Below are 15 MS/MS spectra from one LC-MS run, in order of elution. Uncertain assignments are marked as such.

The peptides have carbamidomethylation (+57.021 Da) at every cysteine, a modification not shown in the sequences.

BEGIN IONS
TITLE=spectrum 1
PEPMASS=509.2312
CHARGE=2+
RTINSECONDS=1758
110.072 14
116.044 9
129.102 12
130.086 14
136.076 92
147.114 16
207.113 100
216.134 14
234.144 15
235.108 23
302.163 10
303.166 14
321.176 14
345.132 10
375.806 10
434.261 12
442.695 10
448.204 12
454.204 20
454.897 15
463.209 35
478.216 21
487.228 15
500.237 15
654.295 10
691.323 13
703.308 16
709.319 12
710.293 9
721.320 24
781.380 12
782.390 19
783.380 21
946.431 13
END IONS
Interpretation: none found

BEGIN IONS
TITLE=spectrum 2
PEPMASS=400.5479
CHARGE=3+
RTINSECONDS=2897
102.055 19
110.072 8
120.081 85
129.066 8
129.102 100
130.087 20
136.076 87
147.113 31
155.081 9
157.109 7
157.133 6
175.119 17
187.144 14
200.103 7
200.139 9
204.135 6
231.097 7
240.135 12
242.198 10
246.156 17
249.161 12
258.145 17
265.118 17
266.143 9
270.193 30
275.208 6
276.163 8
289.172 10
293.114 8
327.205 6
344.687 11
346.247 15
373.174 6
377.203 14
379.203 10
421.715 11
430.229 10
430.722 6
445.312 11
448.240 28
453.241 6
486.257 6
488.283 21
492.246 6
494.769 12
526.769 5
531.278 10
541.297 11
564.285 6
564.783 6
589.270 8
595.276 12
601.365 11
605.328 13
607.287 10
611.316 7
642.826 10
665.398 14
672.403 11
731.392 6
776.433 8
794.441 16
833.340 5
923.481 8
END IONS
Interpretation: IYEEGYVAKK 99%
Identified fragments: 102.06 imm(E), 129.10 y1-H2O, 130.09 y1-NH3, 136.08 imm(Y), 147.11 y1, 249.16 a2, 275.21 y2, 346.25 y3, 445.31 y4, 453.24 y8-H2O²⁺, 665.40 y6, 776.43 y7-H2O, 794.44 y7, 923.48 y8
Probably co-isolated: FKESLM(ox)ATEK/3 at m/z 400.54, with 377.20 y3, 448.24 y4, 492.25 b4, 595.28 y5, 605.33 b5

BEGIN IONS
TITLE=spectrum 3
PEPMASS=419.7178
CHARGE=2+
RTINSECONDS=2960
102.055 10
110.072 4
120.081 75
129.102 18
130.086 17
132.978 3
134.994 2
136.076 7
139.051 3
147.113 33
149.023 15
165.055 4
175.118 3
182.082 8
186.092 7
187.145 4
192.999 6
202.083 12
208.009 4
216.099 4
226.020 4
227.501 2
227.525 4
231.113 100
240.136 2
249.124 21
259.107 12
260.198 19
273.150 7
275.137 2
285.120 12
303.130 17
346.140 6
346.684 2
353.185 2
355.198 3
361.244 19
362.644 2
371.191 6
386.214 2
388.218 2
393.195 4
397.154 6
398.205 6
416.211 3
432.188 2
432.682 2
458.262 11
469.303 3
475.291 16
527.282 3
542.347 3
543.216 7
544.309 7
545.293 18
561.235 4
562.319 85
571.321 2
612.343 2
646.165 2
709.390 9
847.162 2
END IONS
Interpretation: EFSNTLK 98%
Identified fragments: 102.06 a1, 120.08 imm(F), 129.10 y1-H2O, 130.09 y1-NH3, 147.11 y1, 202.08 internal SN, 216.10 internal NT, 249.12 a2, 259.11 b2-H2O, 260.20 y2, 273.15 y5-NH3²⁺, 285.12 internal SNT-H2O, 303.13 internal SNT, 346.14 b3-H2O, 346.68 y6-NH3²⁺, 355.20 y6²⁺, 361.24 y3, 458.26 y4-NH3, 475.29 y4, 544.31 y5-H2O, 545.29 y5-NH3, 561.24 b5-H2O, 562.32 y5, 709.39 y6

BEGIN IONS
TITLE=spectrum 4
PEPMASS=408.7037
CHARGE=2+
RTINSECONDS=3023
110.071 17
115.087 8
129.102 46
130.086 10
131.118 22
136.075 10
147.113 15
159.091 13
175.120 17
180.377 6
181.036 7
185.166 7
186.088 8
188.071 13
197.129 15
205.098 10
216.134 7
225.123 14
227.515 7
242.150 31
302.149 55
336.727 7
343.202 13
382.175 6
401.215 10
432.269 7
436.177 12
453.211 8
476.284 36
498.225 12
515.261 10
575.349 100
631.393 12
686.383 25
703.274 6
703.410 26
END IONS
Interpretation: unidentified

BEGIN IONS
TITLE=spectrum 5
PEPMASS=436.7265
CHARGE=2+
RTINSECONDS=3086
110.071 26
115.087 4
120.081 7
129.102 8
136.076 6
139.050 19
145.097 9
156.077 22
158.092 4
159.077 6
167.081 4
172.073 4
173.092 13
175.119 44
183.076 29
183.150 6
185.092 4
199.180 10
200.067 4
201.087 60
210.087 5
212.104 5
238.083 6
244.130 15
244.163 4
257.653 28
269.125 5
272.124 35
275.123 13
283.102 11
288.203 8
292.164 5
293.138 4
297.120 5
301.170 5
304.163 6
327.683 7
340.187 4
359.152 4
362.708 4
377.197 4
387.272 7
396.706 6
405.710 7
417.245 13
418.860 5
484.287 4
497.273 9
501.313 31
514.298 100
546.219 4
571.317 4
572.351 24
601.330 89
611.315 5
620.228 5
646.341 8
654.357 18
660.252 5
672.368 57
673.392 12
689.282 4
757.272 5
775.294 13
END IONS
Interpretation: unidentified

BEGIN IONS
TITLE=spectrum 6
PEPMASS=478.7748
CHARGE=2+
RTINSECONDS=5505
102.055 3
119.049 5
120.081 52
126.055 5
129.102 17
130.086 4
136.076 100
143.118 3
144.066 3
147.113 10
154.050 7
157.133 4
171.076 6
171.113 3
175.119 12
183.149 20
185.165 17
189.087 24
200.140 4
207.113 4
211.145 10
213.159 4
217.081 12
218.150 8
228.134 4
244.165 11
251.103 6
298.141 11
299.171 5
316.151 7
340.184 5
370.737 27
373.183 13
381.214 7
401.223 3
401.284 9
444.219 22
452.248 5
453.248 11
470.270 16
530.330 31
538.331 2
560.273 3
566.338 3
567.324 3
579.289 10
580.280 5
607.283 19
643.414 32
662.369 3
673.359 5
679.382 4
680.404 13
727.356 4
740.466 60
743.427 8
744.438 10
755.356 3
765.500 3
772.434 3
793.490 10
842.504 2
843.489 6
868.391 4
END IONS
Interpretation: SEPLELIR 80%; or something unlisted 20%
Identified fragments: 102.06 imm(E), 175.12 y1, 189.09 a2, 217.08 b2, 340.18 internal EPL, 370.74 y6²⁺, 401.28 y3, 530.33 y4, 643.41 y5, 740.47 y6

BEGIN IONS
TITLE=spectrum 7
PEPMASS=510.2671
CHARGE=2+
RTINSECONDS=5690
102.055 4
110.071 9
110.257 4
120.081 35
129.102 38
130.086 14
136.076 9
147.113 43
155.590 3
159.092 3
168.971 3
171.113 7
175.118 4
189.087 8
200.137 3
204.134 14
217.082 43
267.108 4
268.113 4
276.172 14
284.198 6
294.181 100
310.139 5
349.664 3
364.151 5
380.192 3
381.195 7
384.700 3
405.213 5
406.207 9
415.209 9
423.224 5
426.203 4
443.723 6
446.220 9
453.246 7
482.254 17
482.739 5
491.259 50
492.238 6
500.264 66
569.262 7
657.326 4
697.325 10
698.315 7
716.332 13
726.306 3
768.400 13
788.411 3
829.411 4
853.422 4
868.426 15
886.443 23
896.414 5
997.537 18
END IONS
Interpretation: unassigned

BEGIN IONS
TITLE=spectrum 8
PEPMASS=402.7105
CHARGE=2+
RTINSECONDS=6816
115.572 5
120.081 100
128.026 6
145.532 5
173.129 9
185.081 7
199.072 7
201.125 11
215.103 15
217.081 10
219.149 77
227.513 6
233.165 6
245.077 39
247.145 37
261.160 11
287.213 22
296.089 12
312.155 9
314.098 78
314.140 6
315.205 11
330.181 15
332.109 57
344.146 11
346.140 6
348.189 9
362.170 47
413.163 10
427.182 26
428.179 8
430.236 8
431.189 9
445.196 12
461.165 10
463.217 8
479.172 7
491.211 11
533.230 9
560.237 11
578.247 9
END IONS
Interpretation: unassigned

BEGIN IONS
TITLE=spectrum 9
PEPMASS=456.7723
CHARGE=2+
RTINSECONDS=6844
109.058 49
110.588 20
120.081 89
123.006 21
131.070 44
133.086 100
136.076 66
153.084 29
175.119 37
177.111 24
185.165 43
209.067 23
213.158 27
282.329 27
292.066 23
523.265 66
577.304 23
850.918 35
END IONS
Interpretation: unknown

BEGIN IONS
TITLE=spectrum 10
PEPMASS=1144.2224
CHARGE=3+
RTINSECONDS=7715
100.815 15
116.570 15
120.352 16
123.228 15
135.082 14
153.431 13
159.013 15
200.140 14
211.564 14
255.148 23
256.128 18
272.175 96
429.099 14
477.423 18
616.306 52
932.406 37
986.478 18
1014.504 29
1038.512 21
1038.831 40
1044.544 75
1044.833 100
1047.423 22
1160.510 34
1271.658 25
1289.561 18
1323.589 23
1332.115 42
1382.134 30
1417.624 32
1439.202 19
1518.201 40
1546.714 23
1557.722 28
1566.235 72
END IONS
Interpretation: WIPGTLTNSTEISGIWEKQEIDSNDNPTER 90%
Identified fragments: 256.13 internal PGT, 272.18 a2, 616.31 y5, 932.41 y8, 1047.42 y9, 1160.51 y10, 1289.56 y11, 1382.13 y24²⁺, 1417.62 y12, 1557.72 y28-NH3²⁺, 1566.24 y28²⁺

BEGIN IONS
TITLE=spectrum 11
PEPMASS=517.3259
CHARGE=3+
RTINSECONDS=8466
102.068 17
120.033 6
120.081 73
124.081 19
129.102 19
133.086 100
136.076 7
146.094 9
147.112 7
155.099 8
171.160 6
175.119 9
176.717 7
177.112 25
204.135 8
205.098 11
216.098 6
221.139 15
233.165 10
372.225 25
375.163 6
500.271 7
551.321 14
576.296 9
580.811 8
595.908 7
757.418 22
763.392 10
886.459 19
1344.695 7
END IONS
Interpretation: none found

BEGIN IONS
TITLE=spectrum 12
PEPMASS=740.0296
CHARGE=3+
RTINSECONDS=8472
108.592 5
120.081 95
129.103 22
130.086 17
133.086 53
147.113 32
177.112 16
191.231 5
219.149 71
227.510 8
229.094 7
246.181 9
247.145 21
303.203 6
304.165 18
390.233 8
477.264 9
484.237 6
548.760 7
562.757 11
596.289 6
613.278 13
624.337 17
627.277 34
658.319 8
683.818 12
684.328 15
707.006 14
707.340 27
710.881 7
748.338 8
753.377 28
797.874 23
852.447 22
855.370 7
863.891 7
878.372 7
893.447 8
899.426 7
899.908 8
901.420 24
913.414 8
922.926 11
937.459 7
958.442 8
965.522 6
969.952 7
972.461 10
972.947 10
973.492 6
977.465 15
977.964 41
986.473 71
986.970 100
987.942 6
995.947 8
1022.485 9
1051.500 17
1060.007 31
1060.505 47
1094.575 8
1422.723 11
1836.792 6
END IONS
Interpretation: no peptide assigned

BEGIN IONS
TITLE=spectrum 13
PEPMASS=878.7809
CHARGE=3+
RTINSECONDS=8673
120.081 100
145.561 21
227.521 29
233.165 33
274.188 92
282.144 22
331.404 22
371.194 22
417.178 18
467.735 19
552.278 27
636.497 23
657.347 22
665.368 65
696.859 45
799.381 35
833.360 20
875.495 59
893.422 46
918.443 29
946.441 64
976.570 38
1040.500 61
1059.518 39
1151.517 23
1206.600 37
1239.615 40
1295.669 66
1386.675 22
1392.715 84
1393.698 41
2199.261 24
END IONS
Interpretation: no reliable match

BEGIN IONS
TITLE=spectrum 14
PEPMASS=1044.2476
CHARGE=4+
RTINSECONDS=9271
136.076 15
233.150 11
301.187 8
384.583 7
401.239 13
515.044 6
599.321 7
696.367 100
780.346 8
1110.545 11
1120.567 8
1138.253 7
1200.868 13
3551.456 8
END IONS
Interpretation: GWTDDLCYGTGAVYLLGLGIGGFSGM(ox)M(ox)QGLQNIPPNSPGK 60%; or something unlisted 40%
Identified fragments: 136.08 imm(Y), 301.19 y3, 599.32 y6, 696.37 y7

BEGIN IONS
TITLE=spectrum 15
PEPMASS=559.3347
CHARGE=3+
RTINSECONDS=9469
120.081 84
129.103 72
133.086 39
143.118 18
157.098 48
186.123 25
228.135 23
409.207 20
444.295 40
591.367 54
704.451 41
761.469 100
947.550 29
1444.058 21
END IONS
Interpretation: GVAAGLLFSVGLFAVVR 90%
Identified fragments: 120.08 imm(F), 129.10 a2, 157.10 b2, 228.14 b3, 444.30 y4, 591.37 y5, 704.45 y6, 761.47 y7

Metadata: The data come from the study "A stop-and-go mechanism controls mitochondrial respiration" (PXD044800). The sample was taken from Saccharomyces cerevisiae. Mitochondria solubilised in digitonin for blue-native PAGE slices, or in Laemmli buffer for SDS-PAGE sections; in-gel tryptic digestion; nano-LC C18 reversed phase; Orbitrap Exploris 480, positive mode, data-dependent HCD MS/MS, label-free. The sample: material: mitochondria. Protease: trypsin. What were the spectra measured on? Orbitrap Exploris 480.